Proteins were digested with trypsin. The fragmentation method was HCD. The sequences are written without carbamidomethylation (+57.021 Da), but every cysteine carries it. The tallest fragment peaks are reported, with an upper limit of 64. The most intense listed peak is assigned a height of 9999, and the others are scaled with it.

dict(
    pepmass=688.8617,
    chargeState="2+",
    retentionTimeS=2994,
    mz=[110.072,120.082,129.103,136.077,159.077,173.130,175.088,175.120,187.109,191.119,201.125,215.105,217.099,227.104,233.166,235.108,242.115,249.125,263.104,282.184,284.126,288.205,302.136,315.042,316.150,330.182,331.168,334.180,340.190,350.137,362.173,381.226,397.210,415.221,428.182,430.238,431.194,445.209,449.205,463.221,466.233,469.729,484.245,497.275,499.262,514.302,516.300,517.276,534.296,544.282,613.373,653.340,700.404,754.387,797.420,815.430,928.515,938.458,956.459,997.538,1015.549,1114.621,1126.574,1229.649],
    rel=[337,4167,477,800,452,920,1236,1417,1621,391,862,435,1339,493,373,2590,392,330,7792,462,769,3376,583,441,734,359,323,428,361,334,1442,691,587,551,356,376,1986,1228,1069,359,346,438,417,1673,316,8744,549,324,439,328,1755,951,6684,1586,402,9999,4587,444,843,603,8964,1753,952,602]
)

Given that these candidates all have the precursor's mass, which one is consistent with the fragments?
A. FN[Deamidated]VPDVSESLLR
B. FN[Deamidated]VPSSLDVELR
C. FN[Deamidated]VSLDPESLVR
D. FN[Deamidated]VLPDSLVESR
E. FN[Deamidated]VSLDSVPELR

E fits best. Totals of matched b and y ions: 7 for A, 7 for B, 10 for C, 6 for D and 13 for E.

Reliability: 0.99
Assignments: 120.08 = imm. F, 173.13 = internal-SL-28, 175.12 = y1, 187.11 = internal-VS, 201.13 = internal-SL, 215.11 = internal-N[Deamidated]V, 227.10 = internal-PE, 235.11 = a2, 263.10 = b2, 284.13 = internal-N[Deamidated]VS-18, 288.21 = y2, 302.14 = internal-N[Deamidated]VS, 316.15 = internal-SLD, 334.18 = a3, 340.19 = internal-PEL, 362.17 = b3, 415.22 = internal-N[Deamidated]VSL, 431.19 = b4-18, 449.21 = b4, 497.28 = y4-17, 514.30 = y4, 544.28 = b5-18, 613.37 = y5, 700.40 = y6, 797.42 = y7-18, 815.43 = y7, 928.52 = y8, 997.54 = y9-18, 1015.55 = y9, 1114.62 = y10, 1229.65 = y11